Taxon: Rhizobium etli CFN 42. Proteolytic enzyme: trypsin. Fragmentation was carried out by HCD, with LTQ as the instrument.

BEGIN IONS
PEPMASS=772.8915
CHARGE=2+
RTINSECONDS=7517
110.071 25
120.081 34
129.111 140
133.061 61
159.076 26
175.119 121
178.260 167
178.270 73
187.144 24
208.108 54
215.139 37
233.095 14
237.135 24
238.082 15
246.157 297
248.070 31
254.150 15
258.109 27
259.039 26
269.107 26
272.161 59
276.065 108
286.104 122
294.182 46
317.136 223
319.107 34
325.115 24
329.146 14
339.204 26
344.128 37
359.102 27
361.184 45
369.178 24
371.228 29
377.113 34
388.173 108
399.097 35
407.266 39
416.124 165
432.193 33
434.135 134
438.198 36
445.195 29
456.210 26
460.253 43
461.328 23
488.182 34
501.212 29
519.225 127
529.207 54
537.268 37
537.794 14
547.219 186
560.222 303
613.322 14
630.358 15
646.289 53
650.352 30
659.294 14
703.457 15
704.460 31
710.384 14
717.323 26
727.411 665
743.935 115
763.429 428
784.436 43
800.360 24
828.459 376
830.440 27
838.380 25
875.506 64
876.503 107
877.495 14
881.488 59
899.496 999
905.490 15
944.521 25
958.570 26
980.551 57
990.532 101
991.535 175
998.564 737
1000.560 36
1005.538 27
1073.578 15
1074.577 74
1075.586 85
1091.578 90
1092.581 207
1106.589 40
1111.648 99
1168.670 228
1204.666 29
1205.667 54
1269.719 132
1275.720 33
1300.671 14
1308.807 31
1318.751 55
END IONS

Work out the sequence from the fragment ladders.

The precursor ion (m/z 772.8915, charge 2+) has a neutral mass of 1543.768 Da.

Here is the y series, read from the C-terminus and starting from water plus a proton (19.018):
y1 175.119: +156.101 = R
y2 246.157: +71.038 = A
y3 361.184: +115.027 = D
y4 460.253: +99.069 = V
y6 630.358: +170.105 = maybe A + V, or G + L/I; order not shown
y7 727.411: +97.053 = P
y8 828.459: +101.048 = T
y9 899.496: +71.037 = A
y10 998.564: +99.068 = V
y11 1111.648: +113.084 = L/I
y12 1168.670: +57.022 = G
y13 1269.719: +101.049 = T
Subtracting the last y ion from MH+: 275.06 = maybe C(+57.02) + D; order not shown

The b ions, taken from the N-terminus, build up from a proton (1.007):
b2 276.065: +275.058 = maybe C(+57.02) + D; order not shown
b3 377.113: +101.048 = T
b4 434.135: +57.022 = G
b5 547.219: +113.084 = L/I
b6 646.289: +99.070 = V
b7 717.323: +71.034 = A

That gives [gap 275.058]TGLVATP[gap 170.105]VDAR; these steps do not settle the rest. L is written for L/I.

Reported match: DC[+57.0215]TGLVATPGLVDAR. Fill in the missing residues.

The gap of 275.058 is DC[+57.0215], calculated 275.058.
The gap of 170.105 is GL, calculated 170.106.
Total: 1543.766 Da calculated, 1543.768 Da from the precursor.

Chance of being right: 99%
Fragment ions:
* 175.119 = y1
* 246.157 = y2
* 361.184 = y3
* 460.253 = y4
* 630.358 = y6
* 727.411 = y7
* 828.459 = y8
* 899.496 = y9
* 998.564 = y10
* 1111.648 = y11
* 1168.670 = y12
* 1269.719 = y13
* 276.065 = b2
* 377.113 = b3
* 434.135 = b4
* 547.219 = b5
* 646.289 = b6
* 717.323 = b7
* 710.384 = y7-NH3
* 881.488 = y9-H2O
* 980.551 = y10-H2O
* 359.102 = b3-H2O
* 416.124 = b4-H2O
* 529.207 = b5-H2O
* 800.360 = b8-H2O
* 248.070 = a2
* 519.225 = a5
* 159.076 = int. TG
* 254.150 = int. TGL-H2O
* 272.161 = int. TGL
* 319.107 = int. C[+57.0215]TG
* 371.228 = int. TGLV
* 432.193 = int. C[+57.0215]TGL